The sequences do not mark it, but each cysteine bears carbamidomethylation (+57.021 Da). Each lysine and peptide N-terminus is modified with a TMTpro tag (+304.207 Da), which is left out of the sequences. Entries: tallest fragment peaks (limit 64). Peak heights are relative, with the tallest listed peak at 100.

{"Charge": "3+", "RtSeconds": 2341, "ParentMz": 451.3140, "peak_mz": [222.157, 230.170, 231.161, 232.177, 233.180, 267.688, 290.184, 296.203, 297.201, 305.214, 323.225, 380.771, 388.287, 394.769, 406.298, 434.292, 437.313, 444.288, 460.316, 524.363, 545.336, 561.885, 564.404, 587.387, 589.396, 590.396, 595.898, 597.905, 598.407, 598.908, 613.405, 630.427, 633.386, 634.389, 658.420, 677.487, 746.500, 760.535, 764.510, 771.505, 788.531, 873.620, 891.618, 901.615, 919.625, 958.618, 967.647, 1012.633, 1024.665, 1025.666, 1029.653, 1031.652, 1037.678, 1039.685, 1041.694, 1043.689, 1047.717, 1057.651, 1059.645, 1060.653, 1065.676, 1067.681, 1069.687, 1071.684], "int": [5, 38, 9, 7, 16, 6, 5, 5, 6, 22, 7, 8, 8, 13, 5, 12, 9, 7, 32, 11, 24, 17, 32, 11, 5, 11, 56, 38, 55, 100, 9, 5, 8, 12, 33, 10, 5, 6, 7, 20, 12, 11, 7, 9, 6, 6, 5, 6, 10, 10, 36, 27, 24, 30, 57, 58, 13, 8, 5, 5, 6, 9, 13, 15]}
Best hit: unknown

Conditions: Species sampled: Homo sapiens. Sample conditions: material: aortic valve leaflet; extract: guanidine HCl extract, glycopeptide enriched (HILIC-Z); multiplexed groups: control valve, noncalcified and calcified regions of diseased valve, pooled reference. Proteins were proteolysed with trypsin. These are HCD spectra acquired on Orbitrap Ascend.